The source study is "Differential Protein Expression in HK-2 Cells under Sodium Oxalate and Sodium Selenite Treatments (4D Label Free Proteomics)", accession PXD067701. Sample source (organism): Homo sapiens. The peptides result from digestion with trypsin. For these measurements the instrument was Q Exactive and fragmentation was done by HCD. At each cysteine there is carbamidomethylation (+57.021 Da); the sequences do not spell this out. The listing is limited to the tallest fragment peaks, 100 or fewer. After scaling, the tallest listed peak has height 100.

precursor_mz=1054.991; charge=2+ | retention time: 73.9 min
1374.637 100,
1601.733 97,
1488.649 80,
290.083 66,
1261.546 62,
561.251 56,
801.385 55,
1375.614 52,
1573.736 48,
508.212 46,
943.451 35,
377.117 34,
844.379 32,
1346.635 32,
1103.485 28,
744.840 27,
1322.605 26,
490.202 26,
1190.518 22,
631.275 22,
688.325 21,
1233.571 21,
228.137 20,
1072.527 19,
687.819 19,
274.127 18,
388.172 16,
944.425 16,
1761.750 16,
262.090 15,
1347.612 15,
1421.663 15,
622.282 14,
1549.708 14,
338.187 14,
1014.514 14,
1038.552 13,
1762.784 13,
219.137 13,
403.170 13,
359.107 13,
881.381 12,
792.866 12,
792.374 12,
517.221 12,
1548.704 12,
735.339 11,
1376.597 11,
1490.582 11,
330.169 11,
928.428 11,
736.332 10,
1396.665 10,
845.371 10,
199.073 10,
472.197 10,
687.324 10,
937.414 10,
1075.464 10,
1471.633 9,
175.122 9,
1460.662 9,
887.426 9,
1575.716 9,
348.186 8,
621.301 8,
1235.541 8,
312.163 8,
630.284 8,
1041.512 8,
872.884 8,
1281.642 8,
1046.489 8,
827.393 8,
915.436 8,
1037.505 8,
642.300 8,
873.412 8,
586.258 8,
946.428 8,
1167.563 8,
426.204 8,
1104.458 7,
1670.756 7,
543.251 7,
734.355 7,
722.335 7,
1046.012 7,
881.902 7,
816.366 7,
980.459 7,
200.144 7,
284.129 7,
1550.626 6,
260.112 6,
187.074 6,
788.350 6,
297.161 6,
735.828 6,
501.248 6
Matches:
1. GEMSRPGEVCSALNLCESL (90%)
Chemical formula: C84H141N25O32S3
Theoretical neutral mass: 2107.9337 Da
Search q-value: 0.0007
Termini: one end was not made by the enzyme
Explained peaks:
* 219.137 = y2
* 348.186 = y3
* 508.212 = y4
* 621.301 = y5
* 735.339 = y6
* 1548.704 = y14
* 187.074 = b2
* 561.251 = b5
* 943.451 = b9
* 1103.485 = b10
* 1190.518 = b11
* 1261.546 = b12
* 631.275 = b12(2+)
* 1374.637 = b13
* 687.819 = b13(2+)
* 1488.649 = b14
* 744.840 = b14(2+)
* 1601.733 = b15
* 801.385 = b15(2+)
* 1761.750 = b16
* 881.381 = b16(2+)
* 330.169 = y3-18
* 490.202 = y4-18
* 844.379 = y15-17(2+)
* 887.426 = y16-18(2+)
* 543.251 = b5-18
* 622.282 = b12-18(2+)
* 1471.633 = b14-17
* 735.828 = b14-18(2+)
* 736.332 = b14-17(2+)
* 792.374 = b15-18(2+)
* 792.866 = b15-17(2+)
* 872.884 = b16-17(2+)
* 937.414 = b17-17(2+)
* 1346.635 = a13
* 1046.489 = precursor-17(2+)
* 228.137 = int. LN
* 262.090 = int. CE-28
* 274.127 = int. LC
* 284.129 = int. PGE
* 290.083 = int. CE
* 359.107 = int. CES-18
* 377.117 = int. CES
* 388.172 = int. NLC
* 403.170 = int. LCE
* 688.325 = b13(2+)+i
* 1549.708 = y14+i